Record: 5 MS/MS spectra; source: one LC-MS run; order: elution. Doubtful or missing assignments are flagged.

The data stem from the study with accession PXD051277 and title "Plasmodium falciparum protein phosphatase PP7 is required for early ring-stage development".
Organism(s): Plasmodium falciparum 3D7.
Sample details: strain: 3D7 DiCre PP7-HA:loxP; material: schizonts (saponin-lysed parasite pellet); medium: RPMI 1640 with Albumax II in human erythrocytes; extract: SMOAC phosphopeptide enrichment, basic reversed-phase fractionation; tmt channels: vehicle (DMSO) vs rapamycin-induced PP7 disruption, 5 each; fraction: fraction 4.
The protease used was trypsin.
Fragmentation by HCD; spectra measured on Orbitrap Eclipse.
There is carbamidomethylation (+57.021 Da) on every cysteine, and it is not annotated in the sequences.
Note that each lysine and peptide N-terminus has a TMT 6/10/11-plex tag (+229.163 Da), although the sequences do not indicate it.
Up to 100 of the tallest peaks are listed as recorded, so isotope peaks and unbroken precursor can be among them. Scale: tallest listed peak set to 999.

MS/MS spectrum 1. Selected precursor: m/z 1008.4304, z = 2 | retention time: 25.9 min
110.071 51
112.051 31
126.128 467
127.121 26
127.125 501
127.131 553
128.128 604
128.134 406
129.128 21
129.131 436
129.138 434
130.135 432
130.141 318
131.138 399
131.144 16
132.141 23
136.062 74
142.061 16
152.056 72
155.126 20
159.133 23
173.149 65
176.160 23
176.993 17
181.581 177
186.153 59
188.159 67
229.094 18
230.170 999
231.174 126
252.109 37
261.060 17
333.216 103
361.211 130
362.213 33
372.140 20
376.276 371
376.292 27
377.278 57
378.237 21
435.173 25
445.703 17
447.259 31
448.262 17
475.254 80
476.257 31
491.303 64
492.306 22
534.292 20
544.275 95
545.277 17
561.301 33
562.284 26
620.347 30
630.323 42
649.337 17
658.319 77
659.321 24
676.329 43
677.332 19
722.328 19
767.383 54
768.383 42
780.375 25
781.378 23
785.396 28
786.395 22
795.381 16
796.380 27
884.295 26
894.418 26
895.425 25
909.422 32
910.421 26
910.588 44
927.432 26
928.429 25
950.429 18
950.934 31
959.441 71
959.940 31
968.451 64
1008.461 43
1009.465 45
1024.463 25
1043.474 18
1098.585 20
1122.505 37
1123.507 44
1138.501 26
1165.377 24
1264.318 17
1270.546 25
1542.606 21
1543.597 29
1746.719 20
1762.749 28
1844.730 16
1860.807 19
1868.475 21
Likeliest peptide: MNS(ph)NHNNNCEDK at M+1
ID confidence: fairly confident, 95%
Explained peaks: 110.071 -> immonium H, 126.128 -> reporter, 127.121 -> reporter, 127.125 -> reporter, 127.131 -> reporter, 128.128 -> reporter, 128.134 -> reporter, 129.128 -> reporter, 129.131 -> reporter, 129.138 -> reporter, 130.135 -> reporter, 130.141 -> reporter, 131.138 -> reporter, 131.144 -> reporter, 132.141 -> reporter+i, 230.170 -> intact tag, 231.174 -> intact tag+i, 333.216 -> a1, 361.211 -> b1, 362.213 -> b1+i, 376.276 -> y1, 377.278 -> y1+i, 447.259 -> a2, 448.262 -> a2+i, 475.254 -> b2, 476.257 -> b2+i, 491.303 -> y2, 492.306 -> y2+i, 544.275 -> b3-H3PO4, 545.277 -> b3-H3PO4+i, 620.347 -> y3, 658.319 -> b4-H3PO4, 659.321 -> b4-H3PO4+i, 780.375 -> y4, 781.378 -> y4+i, 795.381 -> b5-H3PO4, 796.380 -> b5-H3PO4+i, 894.418 -> y5, 895.425 -> y5+i, 909.422 -> b6-H3PO4, 910.421 -> b6-H3PO4+i, 1122.505 -> y7, 1123.507 -> y7+i

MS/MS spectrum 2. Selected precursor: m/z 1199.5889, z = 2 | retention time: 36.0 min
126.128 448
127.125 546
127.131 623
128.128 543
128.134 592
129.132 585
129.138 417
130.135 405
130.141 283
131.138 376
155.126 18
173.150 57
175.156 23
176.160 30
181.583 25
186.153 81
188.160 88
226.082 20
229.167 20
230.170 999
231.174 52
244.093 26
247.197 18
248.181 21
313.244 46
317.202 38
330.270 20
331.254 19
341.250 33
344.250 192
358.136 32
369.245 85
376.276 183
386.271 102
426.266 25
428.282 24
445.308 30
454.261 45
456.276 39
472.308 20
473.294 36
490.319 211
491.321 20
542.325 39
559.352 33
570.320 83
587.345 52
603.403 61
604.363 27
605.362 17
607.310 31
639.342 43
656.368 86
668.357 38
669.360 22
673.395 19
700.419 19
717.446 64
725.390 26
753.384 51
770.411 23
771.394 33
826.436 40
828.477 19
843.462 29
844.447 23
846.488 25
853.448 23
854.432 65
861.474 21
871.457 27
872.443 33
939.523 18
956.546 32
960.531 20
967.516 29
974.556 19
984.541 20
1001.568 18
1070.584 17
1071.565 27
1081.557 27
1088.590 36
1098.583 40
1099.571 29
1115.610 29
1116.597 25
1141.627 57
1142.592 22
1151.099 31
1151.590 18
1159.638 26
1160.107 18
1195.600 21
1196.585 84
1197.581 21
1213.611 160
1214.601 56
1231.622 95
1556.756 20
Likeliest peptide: SHVDKNEENS(ph)DNNK at M+1
ID confidence: fairly confident, 85%
Other contenders: something unlisted - doubtful, 15%
Explained peaks: 126.128 -> reporter, 127.125 -> reporter, 127.131 -> reporter, 128.128 -> reporter, 128.134 -> reporter, 129.132 -> reporter, 129.138 -> reporter, 130.135 -> reporter, 130.141 -> reporter, 131.138 -> reporter, 230.170 -> intact tag, 231.174 -> intact tag+i, 317.202 -> b1, 376.276 -> y1, 426.266 -> a2, 454.261 -> b2, 472.308 -> y2-H2O, 473.294 -> y2-NH3, 490.319 -> y2, 491.321 -> y2+i, 604.363 -> y3, 605.362 -> y3+i, 668.357 -> b4, 669.360 -> b4+i

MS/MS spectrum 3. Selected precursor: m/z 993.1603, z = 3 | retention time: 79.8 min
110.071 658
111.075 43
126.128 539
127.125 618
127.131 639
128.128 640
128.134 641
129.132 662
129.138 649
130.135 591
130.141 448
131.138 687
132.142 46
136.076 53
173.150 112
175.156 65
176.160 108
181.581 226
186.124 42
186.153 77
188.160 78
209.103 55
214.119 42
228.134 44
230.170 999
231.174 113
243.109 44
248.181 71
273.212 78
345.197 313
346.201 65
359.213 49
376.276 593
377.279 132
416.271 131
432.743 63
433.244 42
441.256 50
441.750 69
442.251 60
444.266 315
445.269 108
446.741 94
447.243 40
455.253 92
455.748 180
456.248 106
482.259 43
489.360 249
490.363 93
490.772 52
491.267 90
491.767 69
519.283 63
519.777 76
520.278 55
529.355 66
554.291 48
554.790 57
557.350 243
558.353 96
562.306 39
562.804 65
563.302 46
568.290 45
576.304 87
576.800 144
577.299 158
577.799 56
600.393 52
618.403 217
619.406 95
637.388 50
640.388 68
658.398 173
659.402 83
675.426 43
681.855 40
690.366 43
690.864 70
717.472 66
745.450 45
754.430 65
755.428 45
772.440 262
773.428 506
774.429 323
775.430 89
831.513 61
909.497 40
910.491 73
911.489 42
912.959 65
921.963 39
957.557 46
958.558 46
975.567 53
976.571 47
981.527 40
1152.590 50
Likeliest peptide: DVITNHAGN(deam)INVNS(ph)ENGSNVEIK
ID confidence: leaning, 75%
Other contenders: DVITNHAGNINVNS(ph)EN(deam)GSNVEIK - doubtful, 5%; DVITN(deam)HAGNINVNS(ph)ENGSNVEIK - doubtful, 5%; something unlisted - doubtful, 15%
Explained peaks, taking the likeliest candidate: 110.071 -> immonium H, 111.075 -> immonium H+i, 126.128 -> reporter, 127.125 -> reporter, 127.131 -> reporter, 128.128 -> reporter, 128.134 -> reporter, 129.132 -> reporter, 129.138 -> reporter, 130.135 -> reporter, 130.141 -> reporter, 131.138 -> reporter, 132.142 -> reporter+i, 186.124 -> int NV-CO, 209.103 -> int HA, 214.119 -> int NV, 228.134 -> int IN, 230.170 -> intact tag, 231.174 -> intact tag+i, 345.197 -> b1, 346.201 -> b1+i, 376.276 -> y1, 377.279 -> y1+i, 416.271 -> a2, 444.266 -> b2, 445.269 -> b2+i, 446.741 -> b6-NH3^2, 447.243 -> b6-NH3^2+i, 455.253 -> b6^2, 456.248 -> int NVEI, 482.259 -> b7-NH3^2, 489.360 -> y2, 490.363 -> y2+i, 490.772 -> b7^2, 519.283 -> b8^2, 529.355 -> a3, 557.350 -> b3, 558.353 -> b3+i, 576.800 -> b9^2, 577.299 -> b9^2+i, 577.799 -> b9^2+2i, 600.393 -> y3-H2O, 618.403 -> y3, 619.406 -> y3+i, 640.388 -> b4-H2O, 658.398 -> b4, 659.402 -> b4+i, 690.366 -> b11^2, 690.864 -> b11^2+i, 717.472 -> y4, 754.430 -> b5-H2O, 755.428 -> b5-H2O+i, 772.440 -> b5, 831.513 -> y5, 909.497 -> b6, 957.557 -> y7-H2O, 958.558 -> y7-H2O+i, 975.567 -> y7, 976.571 -> y7+i, 1152.590 -> b9

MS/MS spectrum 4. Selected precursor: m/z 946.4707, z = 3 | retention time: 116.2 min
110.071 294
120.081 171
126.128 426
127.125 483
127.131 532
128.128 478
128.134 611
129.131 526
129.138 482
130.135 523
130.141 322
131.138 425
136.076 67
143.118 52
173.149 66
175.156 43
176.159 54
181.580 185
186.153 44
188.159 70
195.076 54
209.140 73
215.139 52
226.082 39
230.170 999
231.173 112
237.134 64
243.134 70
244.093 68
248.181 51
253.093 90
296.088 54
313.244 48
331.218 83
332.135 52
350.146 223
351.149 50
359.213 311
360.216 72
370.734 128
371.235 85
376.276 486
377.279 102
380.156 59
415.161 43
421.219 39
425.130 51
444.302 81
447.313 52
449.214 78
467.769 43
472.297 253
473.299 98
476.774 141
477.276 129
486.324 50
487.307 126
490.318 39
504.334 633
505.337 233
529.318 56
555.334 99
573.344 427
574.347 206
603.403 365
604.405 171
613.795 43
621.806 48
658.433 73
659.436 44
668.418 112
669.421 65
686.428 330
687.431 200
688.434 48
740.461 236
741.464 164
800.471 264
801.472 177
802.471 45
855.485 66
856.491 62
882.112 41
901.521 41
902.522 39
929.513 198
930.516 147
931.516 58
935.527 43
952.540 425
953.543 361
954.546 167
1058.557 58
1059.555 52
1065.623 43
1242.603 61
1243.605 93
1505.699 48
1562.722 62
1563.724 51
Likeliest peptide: EITINEES(ph)DFN(deam)GIIPDHVQK
ID confidence: fairly confident, 90%
Explained peaks: 110.071 -> immonium H, 120.081 -> immonium F, 126.128 -> reporter, 127.125 -> reporter, 127.131 -> reporter, 128.128 -> reporter, 128.134 -> reporter, 129.131 -> reporter, 129.138 -> reporter, 130.135 -> reporter, 130.141 -> reporter, 131.138 -> reporter, 209.140 -> int HV-CO, 215.139 -> int IT, 226.082 -> int NE-H2O, 230.170 -> intact tag, 231.173 -> intact tag+i, 237.134 -> int HV, 244.093 -> int NE, 253.093 -> int DH, 331.218 -> a1, 350.146 -> int PDH, 351.149 -> int PDH+i, 359.213 -> b1, 360.216 -> b1+i, 370.734 -> y4^2, 371.235 -> y4^2+i, 376.276 -> y1, 377.279 -> y1+i, 444.302 -> a2, 449.214 -> int PDHV, 467.769 -> y6-H2O^2, 472.297 -> b2, 473.299 -> b2+i, 476.774 -> y6^2, 477.276 -> y6^2+i, 486.324 -> y2-H2O, 487.307 -> y2-NH3, 504.334 -> y2, 505.337 -> y2+i, 555.334 -> b3-H2O, 573.344 -> b3, 574.347 -> b3+i, 603.403 -> y3, 604.405 -> y3+i, 658.433 -> a4, 659.436 -> a4+i, 668.418 -> b4-H2O, 669.421 -> b4-H2O+i, 686.428 -> b4, 687.431 -> b4+i, 688.434 -> b4+2i, 740.461 -> y4, 741.464 -> y4+i, 800.471 -> b5, 801.472 -> b5+i, 802.471 -> b5+2i, 855.485 -> y5, 856.491 -> y5+i, 901.521 -> a6, 902.522 -> a6+i, 929.513 -> b6, 930.516 -> b6+i, 931.516 -> b6+2i, 952.540 -> y6, 953.543 -> y6+i, 954.546 -> y6+2i, 1058.557 -> b7, 1059.555 -> b7+i, 1065.623 -> y7, 1242.603 -> b9-H3PO4, 1243.605 -> b9-H3PO4+i

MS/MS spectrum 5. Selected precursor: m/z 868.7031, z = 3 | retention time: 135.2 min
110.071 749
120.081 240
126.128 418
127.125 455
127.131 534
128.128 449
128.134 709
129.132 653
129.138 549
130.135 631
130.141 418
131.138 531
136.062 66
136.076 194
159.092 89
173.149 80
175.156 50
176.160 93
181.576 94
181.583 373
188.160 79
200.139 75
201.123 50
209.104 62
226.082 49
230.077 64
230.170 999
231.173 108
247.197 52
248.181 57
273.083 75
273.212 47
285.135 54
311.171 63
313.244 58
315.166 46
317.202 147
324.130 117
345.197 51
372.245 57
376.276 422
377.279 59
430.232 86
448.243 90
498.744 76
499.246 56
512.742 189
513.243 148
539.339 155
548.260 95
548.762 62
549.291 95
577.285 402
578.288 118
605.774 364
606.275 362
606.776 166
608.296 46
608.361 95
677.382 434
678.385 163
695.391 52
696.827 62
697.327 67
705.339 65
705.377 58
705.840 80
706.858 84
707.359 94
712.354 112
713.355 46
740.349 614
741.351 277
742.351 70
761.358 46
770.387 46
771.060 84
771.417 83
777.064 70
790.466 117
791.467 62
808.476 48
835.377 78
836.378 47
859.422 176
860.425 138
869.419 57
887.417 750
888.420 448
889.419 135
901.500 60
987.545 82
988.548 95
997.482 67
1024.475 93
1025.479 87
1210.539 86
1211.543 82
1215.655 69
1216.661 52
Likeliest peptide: SMEYFHADIS(ph)QIS(ph)S(ph)YK
ID confidence: confident, 99%
Explained peaks: 110.071 -> immonium H, 120.081 -> immonium F, 126.128 -> reporter, 127.125 -> reporter, 127.131 -> reporter, 128.128 -> reporter, 128.134 -> reporter, 129.132 -> reporter, 129.138 -> reporter, 130.135 -> reporter, 130.141 -> reporter, 131.138 -> reporter, 136.076 -> immonium Y, 209.104 -> int HA, 230.170 -> intact tag, 231.173 -> intact tag+i, 285.135 -> int FH, 317.202 -> b1, 324.130 -> int HAD, 376.276 -> y1, 377.279 -> y1+i, 430.232 -> b2-H2O, 448.243 -> b2, 512.742 -> b6^2, 513.243 -> b6^2+i, 539.339 -> y2, 548.260 -> b7^2, 548.762 -> b7^2+i, 549.291 -> a3, 577.285 -> b3, 578.288 -> b3+i, 605.774 -> b8^2, 606.275 -> b8^2+i, 606.776 -> b8^2+2i, 608.361 -> y3-H3PO4, 696.827 -> b10-H3PO4^2, 697.327 -> b10-H3PO4^2+i, 712.354 -> a4, 713.355 -> a4+i, 740.349 -> b4, 741.351 -> b4+i, 742.351 -> b4+2i, 859.422 -> a5, 860.425 -> a5+i, 887.417 -> b5, 888.420 -> b5+i, 889.419 -> b5+2i, 1024.475 -> b6, 1025.479 -> b6+i, 1210.539 -> b8, 1211.543 -> b8+i